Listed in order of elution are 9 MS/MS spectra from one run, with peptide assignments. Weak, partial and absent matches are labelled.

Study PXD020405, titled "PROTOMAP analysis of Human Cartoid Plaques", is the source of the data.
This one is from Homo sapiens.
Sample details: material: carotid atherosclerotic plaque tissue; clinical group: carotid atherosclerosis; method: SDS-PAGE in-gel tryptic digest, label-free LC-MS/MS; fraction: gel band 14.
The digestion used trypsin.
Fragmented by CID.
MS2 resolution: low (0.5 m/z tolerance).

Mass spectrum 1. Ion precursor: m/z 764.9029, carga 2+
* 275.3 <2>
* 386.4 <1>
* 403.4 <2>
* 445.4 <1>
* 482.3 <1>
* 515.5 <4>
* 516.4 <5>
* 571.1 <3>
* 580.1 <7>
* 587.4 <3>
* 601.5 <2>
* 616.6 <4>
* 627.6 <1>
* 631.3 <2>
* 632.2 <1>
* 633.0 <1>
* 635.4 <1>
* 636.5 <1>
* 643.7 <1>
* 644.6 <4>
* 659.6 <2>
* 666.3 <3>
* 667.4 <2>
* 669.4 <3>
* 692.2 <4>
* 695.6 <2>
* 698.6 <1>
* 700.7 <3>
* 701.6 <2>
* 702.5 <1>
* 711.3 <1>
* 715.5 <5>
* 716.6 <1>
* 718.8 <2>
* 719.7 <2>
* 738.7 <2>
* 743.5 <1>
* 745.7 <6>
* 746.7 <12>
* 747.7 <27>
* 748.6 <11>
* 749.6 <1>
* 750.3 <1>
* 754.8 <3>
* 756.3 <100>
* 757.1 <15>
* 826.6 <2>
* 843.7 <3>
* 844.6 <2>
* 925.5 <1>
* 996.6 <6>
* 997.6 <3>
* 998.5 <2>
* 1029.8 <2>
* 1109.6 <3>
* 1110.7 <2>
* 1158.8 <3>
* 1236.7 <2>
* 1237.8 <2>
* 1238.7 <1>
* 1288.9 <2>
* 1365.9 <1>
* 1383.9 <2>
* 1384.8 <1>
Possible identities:
  QLEEE[+57.0215]QQALQKK: fair
Identified fragments:
m/z 756.3: parent-H2O++
m/z 580.1: y9++
m/z 996.6: b8-NH3+
m/z 715.5: y6+
m/z 516.4: y4+
m/z 644.6: y10++
m/z 515.5: y8++
m/z 1109.6: b9-NH3+
m/z 997.6: b8-NH3+ iso1
m/z 587.4: y5+
m/z 843.7: y7+
m/z 669.4: b5-NH3+
m/z 1158.8: y9+
m/z 844.6: y7+ iso1
m/z 1110.7: b9-NH3+ iso1
m/z 716.6: y6+ iso1

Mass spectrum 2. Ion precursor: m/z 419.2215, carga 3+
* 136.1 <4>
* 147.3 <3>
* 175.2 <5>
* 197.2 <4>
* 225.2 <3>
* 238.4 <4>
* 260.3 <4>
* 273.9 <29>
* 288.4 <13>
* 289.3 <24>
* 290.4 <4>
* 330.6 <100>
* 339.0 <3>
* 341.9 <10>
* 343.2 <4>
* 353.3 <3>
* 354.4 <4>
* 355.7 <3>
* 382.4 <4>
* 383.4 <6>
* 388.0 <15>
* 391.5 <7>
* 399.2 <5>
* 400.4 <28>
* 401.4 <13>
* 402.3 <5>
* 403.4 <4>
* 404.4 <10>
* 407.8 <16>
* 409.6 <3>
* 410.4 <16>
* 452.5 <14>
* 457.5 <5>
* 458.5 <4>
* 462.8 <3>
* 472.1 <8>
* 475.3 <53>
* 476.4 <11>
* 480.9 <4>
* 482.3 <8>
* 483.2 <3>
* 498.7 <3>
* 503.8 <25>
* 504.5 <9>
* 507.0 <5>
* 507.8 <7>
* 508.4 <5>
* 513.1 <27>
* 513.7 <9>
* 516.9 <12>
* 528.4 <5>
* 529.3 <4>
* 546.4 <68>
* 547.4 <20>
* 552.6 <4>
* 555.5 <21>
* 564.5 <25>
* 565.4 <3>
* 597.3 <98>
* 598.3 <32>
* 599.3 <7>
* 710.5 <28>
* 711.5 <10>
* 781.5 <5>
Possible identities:
  QLEED[-18.0106]IAAKEK: tentative
  QLE[-18.0106]EDIAAKEK: speculative
  QLEE[-18.0106]DIAAKEK: speculative
Identified fragments, taking the likeliest candidate:
m/z 330.6: y6++
m/z 597.3: b5+
m/z 546.4: y5+
m/z 475.3: y4+
m/z 598.3: b5+ iso1
m/z 273.9: y5++
m/z 710.5: b6+
m/z 564.5: y10++
m/z 555.5: b10++ or y10-H2O++
m/z 547.4: y5+ iso1
m/z 476.4: y4+ iso1
m/z 711.5: b6+ iso1
m/z 404.4: y3+
m/z 507.8: y9++
m/z 781.5: b7+
m/z 353.3: b3-H2O+
m/z 225.2: b2-NH3+
m/z 147.3: y1+

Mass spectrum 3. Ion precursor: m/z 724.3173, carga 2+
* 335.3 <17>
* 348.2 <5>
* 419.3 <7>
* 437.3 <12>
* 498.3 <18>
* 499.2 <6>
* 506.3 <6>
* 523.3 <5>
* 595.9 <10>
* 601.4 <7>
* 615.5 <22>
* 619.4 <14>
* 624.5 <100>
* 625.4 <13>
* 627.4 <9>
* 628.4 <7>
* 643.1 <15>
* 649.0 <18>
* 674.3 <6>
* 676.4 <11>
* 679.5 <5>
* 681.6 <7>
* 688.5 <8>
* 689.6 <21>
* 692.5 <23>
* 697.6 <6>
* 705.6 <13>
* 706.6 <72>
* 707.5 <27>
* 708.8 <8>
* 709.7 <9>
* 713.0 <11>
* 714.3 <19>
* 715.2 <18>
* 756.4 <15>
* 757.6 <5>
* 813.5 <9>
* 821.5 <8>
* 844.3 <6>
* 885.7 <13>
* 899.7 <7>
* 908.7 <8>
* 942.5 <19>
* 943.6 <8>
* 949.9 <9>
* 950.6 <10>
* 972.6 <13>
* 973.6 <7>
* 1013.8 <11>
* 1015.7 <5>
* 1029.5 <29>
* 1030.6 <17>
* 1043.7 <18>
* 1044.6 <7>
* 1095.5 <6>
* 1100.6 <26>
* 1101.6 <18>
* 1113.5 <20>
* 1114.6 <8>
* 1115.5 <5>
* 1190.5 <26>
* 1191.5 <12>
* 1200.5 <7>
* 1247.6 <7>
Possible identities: no confident match

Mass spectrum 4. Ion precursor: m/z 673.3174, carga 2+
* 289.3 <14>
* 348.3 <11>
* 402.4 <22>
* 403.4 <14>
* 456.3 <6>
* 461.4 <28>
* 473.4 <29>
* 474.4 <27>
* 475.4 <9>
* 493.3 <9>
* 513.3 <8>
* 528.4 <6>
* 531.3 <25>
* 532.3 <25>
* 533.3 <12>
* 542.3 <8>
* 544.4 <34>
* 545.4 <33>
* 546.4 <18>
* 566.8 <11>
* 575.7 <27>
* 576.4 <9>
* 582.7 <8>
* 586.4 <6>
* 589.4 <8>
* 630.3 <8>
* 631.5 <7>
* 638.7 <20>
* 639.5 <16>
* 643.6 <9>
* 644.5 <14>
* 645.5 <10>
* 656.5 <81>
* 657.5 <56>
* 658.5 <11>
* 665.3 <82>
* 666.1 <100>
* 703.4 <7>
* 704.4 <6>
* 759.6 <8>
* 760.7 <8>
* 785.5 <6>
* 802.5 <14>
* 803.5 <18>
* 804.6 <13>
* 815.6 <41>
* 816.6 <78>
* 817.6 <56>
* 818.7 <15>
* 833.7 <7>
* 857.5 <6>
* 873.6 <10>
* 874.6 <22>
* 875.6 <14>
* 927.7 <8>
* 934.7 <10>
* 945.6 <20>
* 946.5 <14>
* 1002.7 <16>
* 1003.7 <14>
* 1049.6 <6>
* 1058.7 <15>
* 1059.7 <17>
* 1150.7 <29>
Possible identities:
  ASDAE[+57.0215]GDVAALNR: speculative
  ASD[+57.0215]AEGDVAALNR: speculative
Identified fragments, taking the likeliest candidate:
m/z 665.3: parent-NH3++
m/z 815.6: y8+
m/z 544.4: y5+
m/z 473.4: y4+
m/z 531.3: b5+
m/z 402.4: y3+
m/z 289.3: y2+
m/z 802.5: b8+
m/z 873.6: b9+
m/z 643.6: y6+
m/z 513.3: b5-H2O+
m/z 703.4: b7+
m/z 456.3: y4-NH3+
m/z 785.5: b8-NH3+

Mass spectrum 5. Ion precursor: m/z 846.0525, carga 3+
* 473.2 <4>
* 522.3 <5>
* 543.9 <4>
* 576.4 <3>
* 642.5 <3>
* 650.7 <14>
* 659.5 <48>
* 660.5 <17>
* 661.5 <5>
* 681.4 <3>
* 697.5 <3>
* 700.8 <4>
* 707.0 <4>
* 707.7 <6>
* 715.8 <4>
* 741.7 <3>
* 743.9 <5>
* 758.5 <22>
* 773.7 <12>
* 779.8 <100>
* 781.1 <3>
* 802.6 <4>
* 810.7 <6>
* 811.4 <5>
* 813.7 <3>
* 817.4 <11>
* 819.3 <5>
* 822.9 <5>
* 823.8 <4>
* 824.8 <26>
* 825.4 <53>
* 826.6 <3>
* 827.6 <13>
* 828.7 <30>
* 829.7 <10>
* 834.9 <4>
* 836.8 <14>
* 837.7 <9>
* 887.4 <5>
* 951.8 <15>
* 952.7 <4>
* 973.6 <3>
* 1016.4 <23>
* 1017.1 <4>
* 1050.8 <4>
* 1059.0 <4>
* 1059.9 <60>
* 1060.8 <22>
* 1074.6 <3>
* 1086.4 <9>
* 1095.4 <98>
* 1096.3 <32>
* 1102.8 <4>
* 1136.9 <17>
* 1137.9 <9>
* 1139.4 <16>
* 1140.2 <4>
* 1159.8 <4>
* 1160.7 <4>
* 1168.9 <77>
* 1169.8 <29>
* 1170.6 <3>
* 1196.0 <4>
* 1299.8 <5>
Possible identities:
  SLM[+15.9949]ASEEEYST[-18.0106]KEDKYEEEIK: speculative
  SLM[+15.9949]ASEEEYSTKED[-18.0106]KYEEEIK: speculative
  SLM[+15.9949]ASEEEYSTKE[-18.0106]DKYEEEIK: speculative
  SLM[+15.9949]ASEEEYSTKEDKYE[-18.0106]EEIK: speculative
Identified fragments, taking the likeliest candidate:
m/z 779.8: y19+++
m/z 1095.4: y18++
m/z 1168.9: y19++
m/z 1059.9: y17++
m/z 1016.4: y16++
m/z 1139.4: b19++
m/z 951.8: y15++
m/z 817.4: y20+++
m/z 1086.4: y18-H2O++ or y18-NH3++
m/z 697.5: y11++
m/z 1074.6: b18++

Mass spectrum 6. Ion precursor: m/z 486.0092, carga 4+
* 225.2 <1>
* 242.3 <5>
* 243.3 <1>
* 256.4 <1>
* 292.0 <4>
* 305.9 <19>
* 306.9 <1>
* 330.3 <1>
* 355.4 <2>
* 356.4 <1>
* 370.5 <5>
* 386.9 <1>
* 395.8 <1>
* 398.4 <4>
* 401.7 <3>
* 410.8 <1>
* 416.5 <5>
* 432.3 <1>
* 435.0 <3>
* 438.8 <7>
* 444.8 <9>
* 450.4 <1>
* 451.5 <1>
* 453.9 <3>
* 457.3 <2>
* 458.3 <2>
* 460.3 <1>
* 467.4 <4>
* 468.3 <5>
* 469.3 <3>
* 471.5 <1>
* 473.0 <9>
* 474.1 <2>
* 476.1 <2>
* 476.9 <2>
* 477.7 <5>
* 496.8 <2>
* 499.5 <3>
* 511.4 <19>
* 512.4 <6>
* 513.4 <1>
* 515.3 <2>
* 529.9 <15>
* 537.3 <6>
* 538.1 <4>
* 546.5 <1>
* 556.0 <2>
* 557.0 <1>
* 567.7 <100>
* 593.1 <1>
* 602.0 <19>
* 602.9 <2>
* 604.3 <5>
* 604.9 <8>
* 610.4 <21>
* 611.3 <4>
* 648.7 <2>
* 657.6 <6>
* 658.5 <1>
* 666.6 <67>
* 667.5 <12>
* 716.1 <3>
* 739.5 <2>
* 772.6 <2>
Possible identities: none found

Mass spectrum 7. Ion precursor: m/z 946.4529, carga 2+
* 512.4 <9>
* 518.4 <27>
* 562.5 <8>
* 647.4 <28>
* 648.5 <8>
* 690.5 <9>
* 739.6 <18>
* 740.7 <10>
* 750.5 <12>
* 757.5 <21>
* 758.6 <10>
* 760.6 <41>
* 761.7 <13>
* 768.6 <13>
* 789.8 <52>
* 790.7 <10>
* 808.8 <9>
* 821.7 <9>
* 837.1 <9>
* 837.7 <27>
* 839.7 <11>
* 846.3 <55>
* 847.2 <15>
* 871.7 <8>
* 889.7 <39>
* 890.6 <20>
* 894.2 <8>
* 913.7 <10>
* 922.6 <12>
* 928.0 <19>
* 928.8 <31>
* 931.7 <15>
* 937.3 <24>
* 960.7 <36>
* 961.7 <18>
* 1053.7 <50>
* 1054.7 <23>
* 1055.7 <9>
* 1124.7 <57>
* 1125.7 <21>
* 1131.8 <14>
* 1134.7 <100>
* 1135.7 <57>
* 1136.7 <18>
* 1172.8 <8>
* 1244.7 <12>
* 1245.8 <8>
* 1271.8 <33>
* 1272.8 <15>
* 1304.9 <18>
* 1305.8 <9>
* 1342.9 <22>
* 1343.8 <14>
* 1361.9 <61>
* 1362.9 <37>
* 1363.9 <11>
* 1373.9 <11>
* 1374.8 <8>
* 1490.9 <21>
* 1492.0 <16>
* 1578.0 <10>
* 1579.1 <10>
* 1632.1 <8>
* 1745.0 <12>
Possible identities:
  AELSEGK[+57.0215]C[+57.0215]AELEEELK: fair
  AELSE[+57.0215]GKC[+57.0215]AELEEELK: speculative
Identified fragments, taking the likeliest candidate:
m/z 846.3: y14++
m/z 760.6: y6+
m/z 889.7: y7+
m/z 1362.9: y11+
m/z 960.7: y8+
m/z 647.4: y5+
m/z 518.4: y4+
m/z 890.6: y7+ iso1
m/z 961.7: y8+ iso1
m/z 761.7: y6+ iso1
m/z 1363.9: y11+ iso1
m/z 512.4: b5-H2O+
m/z 871.7: y7-H2O+
m/z 648.5: y5+ iso1

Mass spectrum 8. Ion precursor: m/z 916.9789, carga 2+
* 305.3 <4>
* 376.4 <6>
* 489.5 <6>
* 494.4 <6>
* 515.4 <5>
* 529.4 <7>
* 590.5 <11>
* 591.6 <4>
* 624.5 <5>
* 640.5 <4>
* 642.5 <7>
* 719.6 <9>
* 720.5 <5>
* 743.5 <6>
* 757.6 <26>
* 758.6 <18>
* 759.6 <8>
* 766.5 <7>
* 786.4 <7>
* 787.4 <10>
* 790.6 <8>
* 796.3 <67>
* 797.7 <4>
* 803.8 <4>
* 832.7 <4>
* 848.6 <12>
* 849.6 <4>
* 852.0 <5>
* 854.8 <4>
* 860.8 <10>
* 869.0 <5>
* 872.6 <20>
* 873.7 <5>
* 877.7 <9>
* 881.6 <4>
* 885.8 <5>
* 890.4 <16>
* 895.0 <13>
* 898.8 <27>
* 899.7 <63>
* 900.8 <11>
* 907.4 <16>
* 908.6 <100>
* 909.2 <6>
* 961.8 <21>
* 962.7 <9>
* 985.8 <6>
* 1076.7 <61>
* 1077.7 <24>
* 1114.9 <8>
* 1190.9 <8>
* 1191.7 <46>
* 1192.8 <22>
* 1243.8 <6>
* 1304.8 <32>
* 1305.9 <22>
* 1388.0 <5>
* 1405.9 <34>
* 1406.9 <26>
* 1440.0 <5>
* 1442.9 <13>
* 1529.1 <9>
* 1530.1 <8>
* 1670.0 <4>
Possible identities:
  LEK[+57.0215]TIDDLEETLASAK: tentative
  LE[+57.0215]KTIDDLEETLASAK: speculative
  [+57.0215]-LEKTIDDLEETLASAK: speculative
Identified fragments, taking the likeliest candidate:
m/z 796.3: y14++
m/z 1076.7: y10+
m/z 1191.7: y11+
m/z 1405.9: y13+
m/z 1304.8: y12+
m/z 757.6: b6+
m/z 1406.9: y13+ iso1
m/z 1077.7: y10+ iso1
m/z 1192.8: y11+ iso1
m/z 1305.9: y12+ iso1
m/z 961.8: y9+
m/z 872.6: b7+
m/z 848.6: y8+
m/z 590.5: y6+
m/z 860.8: y15++
m/z 719.6: y7+
m/z 962.7: y9+ iso1
m/z 1529.1: b13+
m/z 1114.9: b9+
m/z 1530.1: b13+ iso1
m/z 529.4: b4+
m/z 642.5: b5+
m/z 489.5: y5+
m/z 1243.8: b10+
m/z 376.4: y4+
m/z 985.8: b8+
m/z 624.5: b5-H2O+
m/z 873.7: b7+ iso1
m/z 720.5: y7+ iso1
m/z 1440.0: b12-H2O+
m/z 1388.0: y13-H2O+
m/z 849.6: y8+ iso1
m/z 1670.0: b15-NH3+
m/z 591.6: y6+ iso1
m/z 305.3: y3+

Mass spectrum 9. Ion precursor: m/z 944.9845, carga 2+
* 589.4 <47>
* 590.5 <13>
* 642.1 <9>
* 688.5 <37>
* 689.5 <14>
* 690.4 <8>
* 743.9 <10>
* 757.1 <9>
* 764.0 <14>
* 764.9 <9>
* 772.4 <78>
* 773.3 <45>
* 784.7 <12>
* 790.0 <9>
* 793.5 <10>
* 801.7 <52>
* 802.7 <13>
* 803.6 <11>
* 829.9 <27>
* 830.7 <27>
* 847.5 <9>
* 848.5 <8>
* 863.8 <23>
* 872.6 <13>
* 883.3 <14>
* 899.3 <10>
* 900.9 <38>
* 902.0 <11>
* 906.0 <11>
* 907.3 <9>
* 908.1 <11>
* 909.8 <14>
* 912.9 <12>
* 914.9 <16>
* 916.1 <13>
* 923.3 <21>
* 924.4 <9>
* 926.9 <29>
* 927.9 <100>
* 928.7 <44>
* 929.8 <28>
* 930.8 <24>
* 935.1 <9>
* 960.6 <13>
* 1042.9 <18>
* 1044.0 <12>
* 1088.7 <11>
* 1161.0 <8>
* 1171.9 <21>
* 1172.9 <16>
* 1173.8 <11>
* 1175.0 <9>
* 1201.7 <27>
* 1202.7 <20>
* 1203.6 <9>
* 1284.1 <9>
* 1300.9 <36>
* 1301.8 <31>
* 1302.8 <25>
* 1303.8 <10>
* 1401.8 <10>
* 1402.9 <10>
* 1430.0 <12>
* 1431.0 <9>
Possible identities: no peptide assigned